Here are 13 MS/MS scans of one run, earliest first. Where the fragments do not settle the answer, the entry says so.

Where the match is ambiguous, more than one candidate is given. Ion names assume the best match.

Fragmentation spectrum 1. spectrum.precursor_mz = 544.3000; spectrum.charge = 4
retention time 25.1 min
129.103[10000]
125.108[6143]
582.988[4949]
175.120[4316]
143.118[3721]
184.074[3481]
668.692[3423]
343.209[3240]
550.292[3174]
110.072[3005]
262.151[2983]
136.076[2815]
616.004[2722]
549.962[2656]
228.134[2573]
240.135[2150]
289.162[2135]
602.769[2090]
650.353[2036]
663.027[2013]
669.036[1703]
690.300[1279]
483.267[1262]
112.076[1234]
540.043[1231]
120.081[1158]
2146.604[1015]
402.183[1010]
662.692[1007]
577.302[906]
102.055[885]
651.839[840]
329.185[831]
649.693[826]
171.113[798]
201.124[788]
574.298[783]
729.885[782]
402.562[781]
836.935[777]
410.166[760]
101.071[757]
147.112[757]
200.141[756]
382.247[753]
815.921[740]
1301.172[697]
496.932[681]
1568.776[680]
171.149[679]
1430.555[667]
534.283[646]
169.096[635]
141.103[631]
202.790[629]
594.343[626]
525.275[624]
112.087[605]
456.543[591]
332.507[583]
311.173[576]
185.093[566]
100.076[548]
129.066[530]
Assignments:
y15^3: 582.99
y1: 175.12
a1: 143.12
y18^3: 668.69
y6^2: 343.21
b15^3 13C: 550.29
H immonium: 110.07
y16^3: 616.00
b15^3: 549.96
b2: 228.13
y12^3: 483.27
parent-17^4: 540.04
E immonium: 102.06
y11-17^2: 651.84
b3: 329.19
y17^3: 649.69
b1: 171.11
a2: 200.14
b15-17^2: 815.92
R-17 immonium: 112.09
b3-18: 311.17
Leading candidate: (+42.01)-KGTVVAEKDRPHEGTRPVR
Certainty: 90%
Calculated monoisotopic mass: 2173.1716 Da
Precursor error: -0.3 ppm
Explained intensity: 41%
Observed mass: 2173.171 Da

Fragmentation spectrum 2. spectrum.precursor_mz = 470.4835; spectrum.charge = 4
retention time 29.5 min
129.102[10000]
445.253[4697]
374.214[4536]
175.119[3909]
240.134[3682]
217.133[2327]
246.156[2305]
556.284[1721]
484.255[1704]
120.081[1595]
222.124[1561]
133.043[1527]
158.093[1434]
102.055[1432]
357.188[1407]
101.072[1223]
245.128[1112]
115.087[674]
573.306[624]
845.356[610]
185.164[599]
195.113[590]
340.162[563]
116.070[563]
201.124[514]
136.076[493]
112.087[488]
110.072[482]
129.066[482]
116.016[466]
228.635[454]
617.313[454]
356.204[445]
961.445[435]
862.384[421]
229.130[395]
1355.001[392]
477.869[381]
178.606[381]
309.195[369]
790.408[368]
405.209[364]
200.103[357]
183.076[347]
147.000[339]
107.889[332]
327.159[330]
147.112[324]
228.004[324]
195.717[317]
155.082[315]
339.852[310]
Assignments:
y4: 445.25
y3: 374.21
y1: 175.12
b2-18: 240.13
internal PF-28: 217.13
y2: 246.16
y5-17: 556.28
b4-18: 484.26
F immonium: 120.08
C(cam) immonium: 133.04
y1-17: 158.09
a1: 102.06
y3-17: 357.19
Q immonium: 101.07
internal PF: 245.13
y5: 573.31
y7-17: 845.36
R-17 immonium: 112.09
y3-18: 356.20
y8: 961.45
y7: 862.38
y2-17: 229.13
internal QA: 200.10
b9^3: 339.85
Leading candidate: EKPFSNSKVEC(+57.02)QAQAR
Certainty: 90%
Calculated monoisotopic mass: 1877.9054 Da
Precursor error: -0.3 ppm
Explained intensity: 63%
Observed mass: 1877.905 Da

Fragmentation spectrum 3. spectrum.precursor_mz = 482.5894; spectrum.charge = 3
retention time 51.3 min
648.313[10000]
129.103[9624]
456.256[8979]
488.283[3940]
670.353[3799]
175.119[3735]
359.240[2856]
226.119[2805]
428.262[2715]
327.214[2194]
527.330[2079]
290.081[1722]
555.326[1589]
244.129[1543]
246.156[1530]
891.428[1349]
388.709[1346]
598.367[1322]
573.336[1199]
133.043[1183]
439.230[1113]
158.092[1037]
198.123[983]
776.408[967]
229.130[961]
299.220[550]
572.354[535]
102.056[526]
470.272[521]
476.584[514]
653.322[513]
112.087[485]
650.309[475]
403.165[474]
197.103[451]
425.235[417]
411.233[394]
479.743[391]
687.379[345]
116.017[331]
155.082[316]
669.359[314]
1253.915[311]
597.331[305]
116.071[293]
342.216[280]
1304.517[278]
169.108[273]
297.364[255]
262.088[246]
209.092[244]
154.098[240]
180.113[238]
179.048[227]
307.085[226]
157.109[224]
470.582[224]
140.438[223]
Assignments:
y5: 648.31
b4: 456.26
y4: 488.28
b6: 670.35
y1: 175.12
y3: 359.24
a4: 428.26
b3: 327.21
a5: 527.33
internal C(+57.02)E: 290.08
b5: 555.33
internal N(+0.98)K: 244.13
y2: 246.16
y7: 891.43
y6^2: 388.71
C(cam) immonium: 133.04
b4-17: 439.23
y1-17: 158.09
y6: 776.41
y2-17: 229.13
a3: 299.22
E immonium: 102.06
y4-18: 470.27
parent-18^3: 476.58
b6-17: 653.32
R-17 immonium: 112.09
internal C(+57.02)EI: 403.17
b2-17: 197.10
b8^2: 479.74
y3-17: 342.22
internal C(+57.02)E-28: 262.09
y1-18: 157.11
Leading candidate: RGLEVN(+0.98)KC(+57.02)EIAR
Certainty: 99%
Calculated monoisotopic mass: 1444.7456 Da
Precursor error: +0.5 ppm
Explained intensity: 73%
Observed mass: 1444.746 Da

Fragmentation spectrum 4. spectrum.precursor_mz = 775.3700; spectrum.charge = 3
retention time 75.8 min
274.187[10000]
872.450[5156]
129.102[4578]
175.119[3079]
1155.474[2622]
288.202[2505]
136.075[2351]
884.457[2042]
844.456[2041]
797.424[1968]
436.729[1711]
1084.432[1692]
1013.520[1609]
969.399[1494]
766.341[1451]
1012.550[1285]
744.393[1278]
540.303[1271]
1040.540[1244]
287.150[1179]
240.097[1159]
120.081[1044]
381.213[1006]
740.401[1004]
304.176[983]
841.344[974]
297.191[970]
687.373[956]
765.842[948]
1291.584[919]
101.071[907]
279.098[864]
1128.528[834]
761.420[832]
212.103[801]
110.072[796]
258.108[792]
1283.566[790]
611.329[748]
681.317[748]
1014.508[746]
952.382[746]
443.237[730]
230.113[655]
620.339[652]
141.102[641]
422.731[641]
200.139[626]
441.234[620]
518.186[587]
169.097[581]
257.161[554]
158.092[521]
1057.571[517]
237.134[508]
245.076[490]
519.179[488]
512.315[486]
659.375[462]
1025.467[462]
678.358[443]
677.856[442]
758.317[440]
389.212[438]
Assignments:
y2: 274.19
b7: 872.45
y1: 175.12
y9: 1155.47
Y immonium: 136.08
a7: 844.46
b7^2: 436.73
y8: 1084.43
y7: 969.40
a9: 1012.55
b6: 744.39
b4: 540.30
b9: 1040.54
b2-17: 287.15
F immonium: 120.08
b2: 304.18
y6: 841.34
internal PAK: 297.19
b5: 687.37
Q immonium: 101.07
H immonium: 110.07
y10: 1283.57
b11-18^2: 611.33
y5: 681.32
y7-17: 952.38
b11^2: 620.34
internal PA-28: 141.10
internal AK: 200.14
b3: 441.23
internal PA: 169.10
y2-17: 257.16
y1-17: 158.09
internal HV: 237.13
internal ED: 245.08
a5: 659.38
b17^2: 1025.47
b12^2 13C: 678.36
b12^2: 677.86
y3: 389.21
Leading candidate: FRHVFGQPAKADQC(+57.02)YEDVR selected as M+1
Certainty: 90%
Calculated monoisotopic mass: 2322.0964 Da
Explained intensity: 65%
Observed mass: 2323.088 Da (M+1 peak)

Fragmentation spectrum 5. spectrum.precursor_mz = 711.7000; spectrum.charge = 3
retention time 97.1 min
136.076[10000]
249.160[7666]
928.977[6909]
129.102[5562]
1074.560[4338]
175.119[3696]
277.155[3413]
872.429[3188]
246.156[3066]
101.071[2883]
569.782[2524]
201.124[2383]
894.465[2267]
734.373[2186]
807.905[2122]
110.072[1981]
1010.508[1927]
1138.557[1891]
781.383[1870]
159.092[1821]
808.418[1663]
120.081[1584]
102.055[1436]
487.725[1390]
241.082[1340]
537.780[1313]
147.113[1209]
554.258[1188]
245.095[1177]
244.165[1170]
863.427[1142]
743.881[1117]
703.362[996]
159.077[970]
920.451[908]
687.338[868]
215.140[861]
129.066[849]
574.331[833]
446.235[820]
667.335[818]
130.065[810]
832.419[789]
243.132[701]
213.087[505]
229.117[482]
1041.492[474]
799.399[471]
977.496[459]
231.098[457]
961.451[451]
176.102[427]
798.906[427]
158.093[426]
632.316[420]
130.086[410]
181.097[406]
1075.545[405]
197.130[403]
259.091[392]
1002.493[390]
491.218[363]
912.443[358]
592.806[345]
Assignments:
Y immonium: 136.08
a2: 249.16
y15^2: 928.98
y1: 175.12
b2: 277.16
y14^2: 872.43
y2: 246.16
Q immonium: 101.07
y13^2: 807.91
y16^2: 1010.51
E immonium: 102.06
internal EE-18: 241.08
y14-18^2: 863.43
y12^2: 743.88
y6: 703.36
y15-17^2: 920.45
y11^2: 687.34
internal LE-28: 215.14
y5: 574.33
y4: 446.24
y7: 832.42
internal LE: 243.13
y13-17^2: 799.40
internal EE-28: 231.10
y8: 961.45
y13-18^2: 798.91
y1-17: 158.09
internal EE: 259.09
Leading candidate: LYLEQLRQQEEEKAEAR
Certainty: 99%
Calculated monoisotopic mass: 2132.0862 Da
Precursor error: -3.8 ppm
Explained intensity: 56%
Observed mass: 2132.078 Da

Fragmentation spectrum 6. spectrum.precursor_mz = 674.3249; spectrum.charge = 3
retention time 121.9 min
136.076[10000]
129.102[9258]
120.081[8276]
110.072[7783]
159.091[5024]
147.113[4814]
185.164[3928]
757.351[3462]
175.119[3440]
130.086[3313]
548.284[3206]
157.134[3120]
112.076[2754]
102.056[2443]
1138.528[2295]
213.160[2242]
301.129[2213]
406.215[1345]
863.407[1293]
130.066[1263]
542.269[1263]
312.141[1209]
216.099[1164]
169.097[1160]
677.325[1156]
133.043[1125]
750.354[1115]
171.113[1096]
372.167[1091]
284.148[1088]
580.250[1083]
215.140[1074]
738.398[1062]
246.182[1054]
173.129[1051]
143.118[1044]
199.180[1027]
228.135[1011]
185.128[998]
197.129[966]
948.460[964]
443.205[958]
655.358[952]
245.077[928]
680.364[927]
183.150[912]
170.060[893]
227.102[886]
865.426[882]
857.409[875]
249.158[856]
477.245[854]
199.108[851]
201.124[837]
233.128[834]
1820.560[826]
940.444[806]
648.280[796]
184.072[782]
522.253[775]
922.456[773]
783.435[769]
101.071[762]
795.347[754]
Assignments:
Y immonium: 136.08
y1-18: 129.10
H immonium: 110.07
W immonium: 159.09
y1: 147.11
y1-17: 130.09
y5: 548.28
E immonium: 102.06
b2: 301.13
y3: 406.22
y7: 863.41
b5: 542.27
y6: 677.33
C(cam) immonium: 133.04
b3: 372.17
b7-18: 738.40
y2: 246.18
b4: 443.21
b6: 655.36
y4: 477.25
b9-17: 940.44
Leading candidate: YHAAVLTNSAEWEAAC(+57.02)VK selected as M+1
Certainty: 90%
Calculated monoisotopic mass: 2018.9520 Da
Explained intensity: 49%
Observed mass: 2019.953 Da (M+1 peak)

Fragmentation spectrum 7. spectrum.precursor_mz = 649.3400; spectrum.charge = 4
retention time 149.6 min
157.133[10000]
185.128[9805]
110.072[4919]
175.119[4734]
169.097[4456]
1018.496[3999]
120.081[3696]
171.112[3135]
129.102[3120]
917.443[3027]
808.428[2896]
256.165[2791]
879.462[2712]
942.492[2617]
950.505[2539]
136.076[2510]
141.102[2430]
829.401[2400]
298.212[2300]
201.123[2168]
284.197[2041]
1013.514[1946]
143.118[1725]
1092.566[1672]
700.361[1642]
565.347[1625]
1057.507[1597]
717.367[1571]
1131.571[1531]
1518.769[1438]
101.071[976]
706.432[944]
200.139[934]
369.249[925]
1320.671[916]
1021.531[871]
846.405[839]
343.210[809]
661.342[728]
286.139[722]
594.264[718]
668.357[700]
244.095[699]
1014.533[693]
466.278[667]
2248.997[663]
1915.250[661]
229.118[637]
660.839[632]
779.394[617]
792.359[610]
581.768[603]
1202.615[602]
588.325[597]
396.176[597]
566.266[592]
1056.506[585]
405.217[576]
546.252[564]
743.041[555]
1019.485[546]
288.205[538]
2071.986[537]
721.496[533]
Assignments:
a2: 157.13
b2: 185.13
H immonium: 110.07
y1: 175.12
internal LG: 171.11
y6: 808.43
internal AIA: 256.17
y7: 879.46
y8: 950.51
Y immonium: 136.08
b3: 298.21
internal EV-28: 201.12
internal LG-28: 143.12
y10: 1092.57
y4: 565.35
y14: 1518.77
b4: 369.25
y12: 1320.67
y9: 1021.53
y12^2 13C: 661.34
internal LGD: 286.14
internal NE: 244.10
y3: 466.28
internal EV: 229.12
y12^2: 660.84
y19-18^2: 1019.49
Leading candidate: LAIALGDAVN(+0.98)HPTPMAAAANEVYKR
Certainty: 85%
Runners-up: LAIALGDAVNHPTPMAAAANEVYKR selected as M+1 (prob. 10%)
Calculated monoisotopic mass: 2593.3323 Da
Precursor error: -0.5 ppm
Explained intensity: 55%
Observed mass: 2593.331 Da

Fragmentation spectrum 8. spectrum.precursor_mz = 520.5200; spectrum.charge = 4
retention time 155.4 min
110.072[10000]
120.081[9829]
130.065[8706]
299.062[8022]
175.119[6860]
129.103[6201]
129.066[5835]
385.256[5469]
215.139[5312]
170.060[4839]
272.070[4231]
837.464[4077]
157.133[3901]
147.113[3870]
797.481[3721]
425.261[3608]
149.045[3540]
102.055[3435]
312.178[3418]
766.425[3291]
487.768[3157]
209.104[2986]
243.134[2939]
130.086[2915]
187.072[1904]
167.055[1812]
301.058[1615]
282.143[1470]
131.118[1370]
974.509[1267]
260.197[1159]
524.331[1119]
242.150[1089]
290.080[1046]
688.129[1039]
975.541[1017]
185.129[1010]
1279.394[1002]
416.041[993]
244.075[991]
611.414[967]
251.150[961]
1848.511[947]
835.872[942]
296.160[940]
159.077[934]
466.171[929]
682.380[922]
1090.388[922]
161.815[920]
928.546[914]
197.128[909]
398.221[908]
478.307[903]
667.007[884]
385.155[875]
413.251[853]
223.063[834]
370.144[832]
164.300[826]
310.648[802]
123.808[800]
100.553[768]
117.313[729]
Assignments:
H immonium: 110.07
F immonium: 120.08
y1: 175.12
b2-18: 272.07
y7: 837.46
y3: 425.26
a1: 102.06
y2: 312.18
y6: 766.43
y8^2: 487.77
y4: 524.33
b2: 290.08
internal FLH: 398.22
b3-18: 385.16
Leading candidate: EC(+57.02)LQALEFLHANQVIHR selected as M+1
Certainty: 90%
Calculated monoisotopic mass: 2077.0527 Da
Explained intensity: 35%
Observed mass: 2078.051 Da (M+1 peak)

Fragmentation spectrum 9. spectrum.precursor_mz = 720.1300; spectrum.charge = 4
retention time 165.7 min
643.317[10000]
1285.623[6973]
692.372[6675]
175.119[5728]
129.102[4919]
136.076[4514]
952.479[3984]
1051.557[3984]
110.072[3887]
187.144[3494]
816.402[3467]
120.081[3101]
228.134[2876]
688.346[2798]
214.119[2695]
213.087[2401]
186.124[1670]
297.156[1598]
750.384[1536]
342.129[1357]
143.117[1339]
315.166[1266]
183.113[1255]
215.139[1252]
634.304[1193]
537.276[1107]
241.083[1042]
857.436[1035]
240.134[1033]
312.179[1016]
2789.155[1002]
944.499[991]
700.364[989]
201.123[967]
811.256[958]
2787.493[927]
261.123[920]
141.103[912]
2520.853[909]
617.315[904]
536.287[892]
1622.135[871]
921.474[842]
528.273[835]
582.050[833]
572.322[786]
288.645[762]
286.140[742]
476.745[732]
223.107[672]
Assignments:
y10^2: 643.32
y10: 1285.62
b7: 692.37
y1: 175.12
Y immonium: 136.08
b9: 952.48
b10: 1051.56
H immonium: 110.07
internal TL-28: 187.14
y6: 816.40
y5: 688.35
internal PD: 213.09
b6^2: 297.16
y12^2: 750.38
internal PDE: 342.13
a2: 143.12
internal VT-18: 183.11
internal TL: 215.14
y10-18^2: 634.30
y8^2: 537.28
y14^2: 857.44
y2: 312.18
y7: 944.50
internal VT: 201.12
internal PY: 261.12
b5: 536.29
y8-18^2: 528.27
b3: 286.14
b9^2: 476.75
Leading candidate: GIDIHGVPYVIN(+0.98)VTLPDEKQNYVHR
Certainty: 80%
Runners-up: GIDIHGVPYVINVTLPDEKQNYVHR selected as M+1 (prob. 20%)
Observed mass: 2876.491 Da

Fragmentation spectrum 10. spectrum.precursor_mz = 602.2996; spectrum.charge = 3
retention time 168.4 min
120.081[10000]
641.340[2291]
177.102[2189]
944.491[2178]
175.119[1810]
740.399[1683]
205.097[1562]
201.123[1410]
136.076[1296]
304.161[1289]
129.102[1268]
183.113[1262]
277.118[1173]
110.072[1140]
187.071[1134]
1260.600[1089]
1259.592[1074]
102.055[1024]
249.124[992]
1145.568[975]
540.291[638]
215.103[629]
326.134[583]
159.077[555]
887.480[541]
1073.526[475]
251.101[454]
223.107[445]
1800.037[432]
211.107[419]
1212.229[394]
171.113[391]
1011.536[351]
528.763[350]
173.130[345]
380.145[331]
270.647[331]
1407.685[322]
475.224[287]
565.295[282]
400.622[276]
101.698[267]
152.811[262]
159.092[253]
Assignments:
F immonium: 120.08
y5: 641.34
internal GF-28: 177.10
y8: 944.49
y1: 175.12
y6: 740.40
internal GF: 205.10
internal VT: 201.12
y2: 304.16
internal VT-18: 183.11
internal FE: 277.12
H immonium: 110.07
internal DA: 187.07
y11 13C: 1260.60
y11: 1259.59
E immonium: 102.06
internal FE-28: 249.12
y4: 540.29
internal VD: 215.10
internal DA-28: 159.08
y7: 887.48
y9: 1073.53
b2: 171.11
y9-17^2: 528.76
internal VT-28: 173.13
y4^2: 270.65
Leading candidate: LGFEVDAEGFVTHVER
Certainty: 99%
Calculated monoisotopic mass: 1803.8792 Da
Precursor error: -1.2 ppm
Explained intensity: 81%
Observed mass: 1803.877 Da

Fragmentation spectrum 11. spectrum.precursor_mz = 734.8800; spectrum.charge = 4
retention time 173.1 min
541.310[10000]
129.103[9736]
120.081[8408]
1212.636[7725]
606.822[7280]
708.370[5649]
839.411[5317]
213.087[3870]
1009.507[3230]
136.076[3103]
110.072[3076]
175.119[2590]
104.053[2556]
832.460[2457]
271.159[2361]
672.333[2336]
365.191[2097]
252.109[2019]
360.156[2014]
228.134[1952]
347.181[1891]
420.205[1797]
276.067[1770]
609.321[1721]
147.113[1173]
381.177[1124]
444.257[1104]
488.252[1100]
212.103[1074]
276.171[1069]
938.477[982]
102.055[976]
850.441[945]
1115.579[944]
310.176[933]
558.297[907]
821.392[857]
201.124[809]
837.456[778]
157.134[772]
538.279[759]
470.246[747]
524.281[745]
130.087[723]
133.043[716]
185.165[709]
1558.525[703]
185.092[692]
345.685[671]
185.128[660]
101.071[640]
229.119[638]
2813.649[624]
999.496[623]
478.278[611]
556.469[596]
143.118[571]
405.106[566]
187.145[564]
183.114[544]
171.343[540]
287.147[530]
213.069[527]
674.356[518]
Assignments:
y5: 541.31
F immonium: 120.08
y11: 1212.64
y11^2: 606.82
b6: 708.37
b7: 839.41
internal N(+0.98)P: 213.09
b9: 1009.51
Y immonium: 136.08
H immonium: 110.07
y1: 175.12
M immonium: 104.05
y7: 832.46
y5^2: 271.16
internal PPADYK: 672.33
b3: 365.19
b2: 252.11
internal EMV: 360.16
internal NL: 228.13
b3-18: 347.18
b7^2: 420.21
internal PPAD: 381.18
y4: 444.26
internal PDFK: 488.25
y2: 276.17
b8: 938.48
E immonium: 102.06
y15^2: 850.44
y10: 1115.58
y10^2: 558.30
b7-18: 821.39
internal LN(+0.98)-28: 201.12
internal AL-28: 157.13
y5-17: 524.28
internal N(+0.98)P-28: 185.09
b6-18^2: 345.69
internal AL: 185.13
internal LN(+0.98): 229.12
b4: 478.28
Leading candidate: HNLITEMVALN(+0.98)PDFKPPADYKPPATR
Certainty: 90%
Runners-up: HNLITEMVALNPDFKPPADYKPPATR selected as M+1 (prob. 5%)
Calculated monoisotopic mass: 2935.4902 Da
Precursor error: +0.2 ppm
Explained intensity: 77%
Observed mass: 2935.491 Da

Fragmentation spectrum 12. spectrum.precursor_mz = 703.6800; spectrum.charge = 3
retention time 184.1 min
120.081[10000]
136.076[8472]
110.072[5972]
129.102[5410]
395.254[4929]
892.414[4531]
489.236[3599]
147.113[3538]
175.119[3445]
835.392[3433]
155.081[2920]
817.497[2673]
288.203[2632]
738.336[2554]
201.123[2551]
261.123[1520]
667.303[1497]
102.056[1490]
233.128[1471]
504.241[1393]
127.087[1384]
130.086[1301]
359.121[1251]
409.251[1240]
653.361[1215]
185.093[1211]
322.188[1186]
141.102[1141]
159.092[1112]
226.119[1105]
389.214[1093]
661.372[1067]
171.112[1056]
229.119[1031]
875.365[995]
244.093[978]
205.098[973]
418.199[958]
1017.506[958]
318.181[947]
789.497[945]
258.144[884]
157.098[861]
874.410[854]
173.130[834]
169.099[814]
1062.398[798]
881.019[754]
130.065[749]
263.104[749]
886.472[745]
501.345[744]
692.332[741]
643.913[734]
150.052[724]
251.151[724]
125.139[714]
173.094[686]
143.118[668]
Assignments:
F immonium: 120.08
Y immonium: 136.08
y1-18: 129.10
y8: 892.41
y1: 147.11
y7: 835.39
y6: 738.34
y5: 667.30
y4: 504.24
y1-17: 130.09
internal DQD: 359.12
internal GPA: 226.12
y3: 389.21
b2: 205.10
y7^2: 418.20
b3: 318.18
y2-17: 258.14
y8-18: 874.41
Leading candidate: FGLLDQDLSNIGPAYDNQK selected as M+1
Certainty: 70%
Runners-up: FGLLDQ(+0.98)DLSNIGPAYDNQK (prob. 10%); FGLLDQDLSN(+0.98)IGPAYDNQK (prob. 5%)
Observed mass: 2108.018 Da (M+1 peak)

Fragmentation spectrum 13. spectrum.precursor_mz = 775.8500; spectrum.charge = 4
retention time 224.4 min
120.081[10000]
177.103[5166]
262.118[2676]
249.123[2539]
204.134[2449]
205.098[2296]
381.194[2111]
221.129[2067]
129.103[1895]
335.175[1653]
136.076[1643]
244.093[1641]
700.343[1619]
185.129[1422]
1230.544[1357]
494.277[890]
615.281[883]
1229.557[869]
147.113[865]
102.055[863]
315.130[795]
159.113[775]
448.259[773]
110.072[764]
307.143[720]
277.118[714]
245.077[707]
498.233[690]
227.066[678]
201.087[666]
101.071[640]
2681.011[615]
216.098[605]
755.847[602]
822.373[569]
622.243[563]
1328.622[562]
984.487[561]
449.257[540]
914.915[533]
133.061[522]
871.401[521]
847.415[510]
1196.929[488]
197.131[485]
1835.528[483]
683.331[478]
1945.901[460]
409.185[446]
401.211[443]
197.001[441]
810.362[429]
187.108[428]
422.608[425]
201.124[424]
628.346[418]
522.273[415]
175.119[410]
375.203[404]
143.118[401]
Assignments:
F immonium: 120.08
a2: 177.10
b3: 262.12
internal TF: 249.12
y2: 204.13
b2: 205.10
a4: 381.19
internal TF-28: 221.13
y1-18: 129.10
y3: 335.18
internal DQ: 244.09
y6: 700.34
y21-18^2: 1230.54
a5: 494.28
y10^2: 615.28
y10: 1229.56
y1: 147.11
E immonium: 102.06
internal DQA: 315.13
y4: 448.26
H immonium: 110.07
internal FE: 277.12
internal ED: 245.08
internal ED-18: 227.07
Q immonium: 101.07
internal DQ-28: 216.10
y13-17^2: 755.85
y11: 1328.62
y8: 984.49
y16^2: 914.92
y15^2: 871.40
y7: 847.42
b4: 409.19
y2-17: 187.11
b5: 522.27
Leading candidate: GFGFITFEDEQ(+0.98)SVDQAVNMHFHDIMGK
Certainty: 45%
Runners-up: GFGFITFEDEQSVDQ(+0.98)AVNMHFHDIMGK (prob. 40%); GFGFITFEDEQSVDQAVNMHFHDIMGK selected as M+1 (prob. 10%)
Observed mass: 3099.371 Da

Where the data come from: Taxon: Homo sapiens. The proteins had been digested by trypsin. Fragmentation by HCD.